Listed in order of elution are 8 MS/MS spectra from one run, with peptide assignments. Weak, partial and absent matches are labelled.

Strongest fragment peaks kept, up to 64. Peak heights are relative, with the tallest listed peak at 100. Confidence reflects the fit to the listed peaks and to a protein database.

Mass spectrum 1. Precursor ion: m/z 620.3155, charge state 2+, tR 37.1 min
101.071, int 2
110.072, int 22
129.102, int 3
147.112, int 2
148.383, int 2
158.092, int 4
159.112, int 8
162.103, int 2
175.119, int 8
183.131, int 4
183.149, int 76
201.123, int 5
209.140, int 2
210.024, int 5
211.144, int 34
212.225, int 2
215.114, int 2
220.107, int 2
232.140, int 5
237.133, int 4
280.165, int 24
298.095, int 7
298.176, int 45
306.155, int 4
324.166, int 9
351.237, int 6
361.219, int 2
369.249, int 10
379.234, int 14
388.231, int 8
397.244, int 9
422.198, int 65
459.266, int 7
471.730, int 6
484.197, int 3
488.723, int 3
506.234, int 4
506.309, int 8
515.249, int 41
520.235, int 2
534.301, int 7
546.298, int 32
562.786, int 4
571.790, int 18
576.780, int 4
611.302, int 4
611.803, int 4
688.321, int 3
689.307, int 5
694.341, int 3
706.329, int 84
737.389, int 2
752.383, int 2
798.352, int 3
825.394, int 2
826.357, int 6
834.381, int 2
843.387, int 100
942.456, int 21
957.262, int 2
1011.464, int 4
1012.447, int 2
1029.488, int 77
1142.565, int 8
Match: PISVHC[+57.0215]SAGVGR
Chance of being right: 0.99
Labelled peaks: 110.072 = imm(H), 158.092 = y1-NH3, 175.119 = y1, 183.149 = a2, 201.123 = int(IS), 209.140 = int(VH-CO), 211.144 = b2, 215.114 = y2-NH3, 232.140 = y2, 237.133 = int(VH), 280.165 = b3-H2O, 298.095 = int(HC[+57.0215]), 298.176 = b3, 306.155 = int(SVH-H2O), 324.166 = int(SVH), 369.249 = a4, 379.234 = b4-H2O, 388.231 = y4, 397.244 = b4, 422.198 = y8++, 459.266 = y5, 471.730 = y9++, 484.197 = int(SVHC[+57.0215]), 506.309 = a5, 515.249 = y10++, 534.301 = b5, 546.298 = y6, 562.786 = y11-H2O++, 571.790 = y11++, 611.803 = p-NH3++, 688.321 = y7-H2O, 689.307 = y7-NH3, 706.329 = y7, 826.357 = y8-NH3, 843.387 = y8, 942.456 = y9, 1029.488 = y10, 1142.565 = y11

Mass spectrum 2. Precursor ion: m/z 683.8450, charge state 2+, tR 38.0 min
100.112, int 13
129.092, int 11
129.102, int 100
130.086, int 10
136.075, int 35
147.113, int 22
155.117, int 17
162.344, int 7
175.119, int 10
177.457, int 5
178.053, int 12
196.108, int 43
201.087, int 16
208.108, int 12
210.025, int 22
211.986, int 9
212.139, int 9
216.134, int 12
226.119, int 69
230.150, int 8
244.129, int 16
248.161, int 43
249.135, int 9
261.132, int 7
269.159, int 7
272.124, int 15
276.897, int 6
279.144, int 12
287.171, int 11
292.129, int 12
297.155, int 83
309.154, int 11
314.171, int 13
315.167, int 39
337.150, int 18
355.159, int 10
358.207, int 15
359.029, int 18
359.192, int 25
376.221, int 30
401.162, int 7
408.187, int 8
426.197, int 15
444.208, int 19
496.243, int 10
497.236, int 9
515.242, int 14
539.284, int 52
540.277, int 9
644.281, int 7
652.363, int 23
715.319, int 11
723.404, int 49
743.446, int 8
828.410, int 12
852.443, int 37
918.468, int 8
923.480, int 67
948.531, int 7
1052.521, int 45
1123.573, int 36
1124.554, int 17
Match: [+27.9949]-SKAEAEALYQTK
Chance of being right: 0.90
Labelled peaks: 129.102 = y1-H2O, 130.086 = y1-NH3, 136.075 = imm(Y), 147.113 = y1, 201.087 = int(AE), 216.134 = a2, 226.119 = b2-H2O, 230.150 = y2-H2O, 244.129 = b2, 248.161 = y2, 272.124 = int(AEA), 287.171 = a3, 292.129 = int(YQ), 297.155 = b3-H2O, 314.171 = int(EAL), 315.167 = b3, 358.207 = y3-H2O, 359.192 = y3-NH3, 376.221 = y3, 426.197 = b4-H2O, 444.208 = b4, 496.243 = b9++, 497.236 = b5-H2O, 515.242 = b5, 539.284 = y4, 644.281 = b6, 652.363 = y5, 715.319 = b7, 723.404 = y6, 828.410 = b8, 852.443 = y7, 923.480 = y8, 1052.521 = y9, 1123.573 = y10

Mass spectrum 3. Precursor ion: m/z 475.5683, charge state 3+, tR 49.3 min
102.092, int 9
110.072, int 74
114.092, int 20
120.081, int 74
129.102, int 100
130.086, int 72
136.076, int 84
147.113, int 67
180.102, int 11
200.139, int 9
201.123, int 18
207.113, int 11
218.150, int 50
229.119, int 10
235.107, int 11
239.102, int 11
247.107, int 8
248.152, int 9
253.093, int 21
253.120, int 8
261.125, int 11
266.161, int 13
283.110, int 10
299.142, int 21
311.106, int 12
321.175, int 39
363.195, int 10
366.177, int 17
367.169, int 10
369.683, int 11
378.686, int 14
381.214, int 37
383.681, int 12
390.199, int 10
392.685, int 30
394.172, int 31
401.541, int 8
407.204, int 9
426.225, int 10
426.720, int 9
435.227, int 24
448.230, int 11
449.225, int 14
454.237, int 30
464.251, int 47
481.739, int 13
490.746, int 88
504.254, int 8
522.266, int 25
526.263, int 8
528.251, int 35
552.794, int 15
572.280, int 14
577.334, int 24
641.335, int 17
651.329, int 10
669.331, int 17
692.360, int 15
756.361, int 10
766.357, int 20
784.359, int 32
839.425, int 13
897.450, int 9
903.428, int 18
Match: [+27.9949]-LDHKFDLM[+15.9949]YAK
Chance of being right: 0.85
Labelled peaks: 110.072 = imm(H), 114.092 = a1, 120.081 = imm(F), 129.102 = y1-H2O, 130.086 = y1-NH3, 136.076 = imm(Y), 147.113 = y1, 200.139 = y2-H2O, 201.123 = y2-NH3, 207.113 = int(YA-CO), 218.150 = y2, 229.119 = a2, 235.107 = int(YA), 239.102 = b2-H2O, 253.093 = int(DH), 253.120 = b4-NH3++, 261.125 = int(LM[+15.9949]), 266.161 = int(HK), 283.110 = int(M[+15.9949]Y-CO), 311.106 = int(M[+15.9949]Y), 321.175 = y5++, 366.177 = a3, 369.683 = y6-H2O++, 378.686 = y6++, 381.214 = y3, 383.681 = b6-H2O++, 390.199 = y9+++, 392.685 = b6++, 394.172 = b3, 449.225 = b7++, 454.237 = p-CH4SO+++, 464.251 = y4-CH4SO, 504.254 = b4-H2O, 522.266 = b4, 528.251 = y4, 577.334 = y5-CH4SO, 641.335 = y5, 651.329 = b5-H2O, 669.331 = b5, 692.360 = y6-CH4SO, 756.361 = y6, 766.357 = b6-H2O, 784.359 = b6, 839.425 = y7-CH4SO, 897.450 = b7, 903.428 = y7

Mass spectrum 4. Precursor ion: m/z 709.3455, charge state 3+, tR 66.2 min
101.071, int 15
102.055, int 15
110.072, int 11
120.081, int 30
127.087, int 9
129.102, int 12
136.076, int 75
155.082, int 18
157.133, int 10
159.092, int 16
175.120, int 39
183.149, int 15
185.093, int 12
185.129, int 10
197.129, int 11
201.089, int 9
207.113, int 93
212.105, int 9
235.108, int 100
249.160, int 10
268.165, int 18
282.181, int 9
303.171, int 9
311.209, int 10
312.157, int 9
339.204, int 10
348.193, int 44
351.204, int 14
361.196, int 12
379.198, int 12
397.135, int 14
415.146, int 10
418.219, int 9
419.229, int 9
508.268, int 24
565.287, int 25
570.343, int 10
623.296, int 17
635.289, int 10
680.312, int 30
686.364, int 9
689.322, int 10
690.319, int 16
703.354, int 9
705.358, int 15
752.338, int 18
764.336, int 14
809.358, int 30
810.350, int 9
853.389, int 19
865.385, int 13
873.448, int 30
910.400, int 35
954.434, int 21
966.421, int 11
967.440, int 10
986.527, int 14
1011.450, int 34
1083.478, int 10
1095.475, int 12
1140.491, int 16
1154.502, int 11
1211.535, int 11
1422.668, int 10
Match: AYIATQGPLAETTE[+57.0215]DFWR
Chance of being right: 0.30
Alternatives: AYIATQGPLAE[+57.0215]TTEDFWR (0.20); AYIATQGPLAETTED[+57.0215]FWR (0.20)
The fragments leave the site open.
Labelled peaks for the first candidate: 101.071 = imm(Q), 102.055 = imm(E), 120.081 = imm(F), 127.087 = int(GP-CO), 136.076 = imm(Y), 155.082 = int(GP), 157.133 = int(IA-CO), 159.092 = imm(W), 175.120 = y1, 185.129 = int(IA), 201.089 = int(AE), 207.113 = a2, 235.108 = b2, 268.165 = int(GPL), 282.181 = int(PLA), 339.204 = int(GPLA), 348.193 = b3, 361.196 = y2, 419.229 = b4, 508.268 = y3, 623.296 = y4, 703.354 = p-H2O+++, 705.358 = b7, 809.358 = y5, 910.400 = y6, 986.527 = b10, 1011.450 = y7, 1140.491 = y8, 1211.535 = y9

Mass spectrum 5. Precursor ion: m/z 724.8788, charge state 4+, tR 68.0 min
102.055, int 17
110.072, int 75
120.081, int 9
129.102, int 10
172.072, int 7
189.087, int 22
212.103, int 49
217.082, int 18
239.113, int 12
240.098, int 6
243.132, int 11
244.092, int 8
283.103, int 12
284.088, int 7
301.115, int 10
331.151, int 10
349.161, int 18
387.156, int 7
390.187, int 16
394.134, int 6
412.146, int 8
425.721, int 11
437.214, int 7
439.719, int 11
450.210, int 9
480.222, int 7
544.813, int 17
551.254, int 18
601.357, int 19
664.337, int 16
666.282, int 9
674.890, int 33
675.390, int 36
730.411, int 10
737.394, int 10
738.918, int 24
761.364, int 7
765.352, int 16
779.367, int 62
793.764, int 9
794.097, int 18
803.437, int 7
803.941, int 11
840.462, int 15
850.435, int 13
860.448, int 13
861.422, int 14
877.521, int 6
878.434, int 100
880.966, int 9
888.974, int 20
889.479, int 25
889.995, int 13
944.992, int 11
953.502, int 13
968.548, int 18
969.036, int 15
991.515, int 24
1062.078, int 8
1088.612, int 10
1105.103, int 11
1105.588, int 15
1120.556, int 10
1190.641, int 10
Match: no peptide assigned

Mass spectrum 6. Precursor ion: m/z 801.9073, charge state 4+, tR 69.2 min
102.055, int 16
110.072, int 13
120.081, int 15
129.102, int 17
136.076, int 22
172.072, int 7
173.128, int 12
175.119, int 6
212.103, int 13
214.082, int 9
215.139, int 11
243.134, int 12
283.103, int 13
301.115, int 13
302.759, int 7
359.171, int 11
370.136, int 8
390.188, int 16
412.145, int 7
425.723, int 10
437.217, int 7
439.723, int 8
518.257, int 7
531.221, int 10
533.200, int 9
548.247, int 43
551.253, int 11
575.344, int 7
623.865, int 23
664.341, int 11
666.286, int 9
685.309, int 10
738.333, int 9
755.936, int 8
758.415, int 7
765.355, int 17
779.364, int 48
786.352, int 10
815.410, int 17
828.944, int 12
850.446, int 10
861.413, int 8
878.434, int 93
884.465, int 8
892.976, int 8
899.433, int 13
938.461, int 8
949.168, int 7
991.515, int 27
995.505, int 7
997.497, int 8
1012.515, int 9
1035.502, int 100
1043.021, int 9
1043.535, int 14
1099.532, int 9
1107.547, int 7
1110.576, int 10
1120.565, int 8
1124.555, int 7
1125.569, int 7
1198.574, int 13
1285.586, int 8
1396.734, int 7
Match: LGEHNIDVLEGNEQFINAAKIITHPNFNG
Chance of being right: 0.99
Labelled peaks: 102.055 = imm(E), 110.072 = imm(H), 120.081 = imm(F), 172.072 = y2-H2O, 212.103 = int(PN), 215.139 = int(IT), 243.134 = int(LE), 283.103 = int(EGN-H2O), 301.115 = int(EGN), 359.171 = int(PNF), 390.188 = b7++, 437.217 = b4, 439.723 = b8++, 518.257 = int(EQFI), 531.221 = y5-NH3, 548.247 = y5, 551.253 = b5, 664.341 = b6, 685.309 = y6, 779.364 = b7, 786.352 = y7, 828.944 = y15++, 850.446 = a8, 861.413 = b8-NH3, 878.434 = b8, 884.465 = y16-NH3++, 892.976 = y16++, 899.433 = y8, 991.515 = b9, 995.505 = y9-NH3, 997.497 = b18++, 1012.515 = y9, 1043.021 = y19++, 1107.547 = y20++, 1120.565 = b10, 1396.734 = y13

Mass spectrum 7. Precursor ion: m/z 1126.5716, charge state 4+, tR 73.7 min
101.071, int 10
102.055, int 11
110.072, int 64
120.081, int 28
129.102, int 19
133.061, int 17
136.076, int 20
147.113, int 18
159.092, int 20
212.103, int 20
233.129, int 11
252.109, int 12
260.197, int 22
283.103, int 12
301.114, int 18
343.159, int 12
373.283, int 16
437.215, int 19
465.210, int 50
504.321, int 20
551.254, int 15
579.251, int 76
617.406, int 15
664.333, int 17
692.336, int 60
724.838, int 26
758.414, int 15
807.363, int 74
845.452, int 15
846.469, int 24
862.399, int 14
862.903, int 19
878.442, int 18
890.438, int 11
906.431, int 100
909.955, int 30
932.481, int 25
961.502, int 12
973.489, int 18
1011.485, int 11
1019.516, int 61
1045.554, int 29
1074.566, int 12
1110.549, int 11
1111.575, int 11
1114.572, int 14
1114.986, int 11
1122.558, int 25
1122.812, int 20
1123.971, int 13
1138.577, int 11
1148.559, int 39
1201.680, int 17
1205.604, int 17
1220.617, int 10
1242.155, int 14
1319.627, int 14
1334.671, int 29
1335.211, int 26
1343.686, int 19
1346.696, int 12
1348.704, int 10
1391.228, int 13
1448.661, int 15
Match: [+27.9949]-LGEHNIDVLEGNEQFINAAKIITHPNFNGNTLDNDIMLIK
Chance of being right: 0.75
Labelled peaks: 101.071 = imm(Q), 102.055 = imm(E), 110.072 = imm(H), 120.081 = imm(F), 129.102 = y1-H2O, 147.113 = y1, 212.103 = int(PN), 252.109 = int(HN), 260.197 = y2, 283.103 = int(EGN-H2O), 301.114 = int(EGN), 343.159 = int(NID), 373.283 = y3, 437.215 = a4, 465.210 = b4, 504.321 = y4, 551.254 = a5, 579.251 = b5, 617.406 = y5, 692.336 = b6, 724.838 = b13++, 807.363 = b7, 846.469 = y7, 862.399 = b15++, 862.903 = b15++ 13C, 878.442 = a8, 906.431 = b8, 909.955 = y16++, 961.502 = y8, 1011.485 = b18++, 1019.516 = b9, 1148.559 = b10, 1319.627 = b12, 1334.671 = b24-NH3++, 1346.696 = y12, 1448.661 = b13

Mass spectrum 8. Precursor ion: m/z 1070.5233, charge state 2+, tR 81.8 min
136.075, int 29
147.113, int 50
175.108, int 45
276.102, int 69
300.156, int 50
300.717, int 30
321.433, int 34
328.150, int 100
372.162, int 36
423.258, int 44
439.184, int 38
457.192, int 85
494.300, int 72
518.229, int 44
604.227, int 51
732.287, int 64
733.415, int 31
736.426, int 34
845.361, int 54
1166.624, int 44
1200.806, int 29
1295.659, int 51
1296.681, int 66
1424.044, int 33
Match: [+27.9949]-ADLEM[+15.9949]QIESLTEELAYLK
Chance of being right: 0.90
Labelled peaks: 136.075 = imm(Y), 147.113 = y1, 276.102 = int(M[+15.9949]Q), 300.156 = a3, 328.150 = b3, 423.258 = y3, 439.184 = b4-H2O, 457.192 = b4, 494.300 = y4, 518.229 = int(LEM[+15.9949]Q), 604.227 = b5, 732.287 = b6, 736.426 = y6, 845.361 = b7, 1166.624 = y10, 1295.659 = y11

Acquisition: Species listed for the study: Mus musculus and Rattus norvegicus. Experimental condition: genotype: T178B knockdown (shRNA); treatment: affinity purification with anti-PTPRS; method: Q Exactive HF-X, HCD top25. Protease used: trypsin.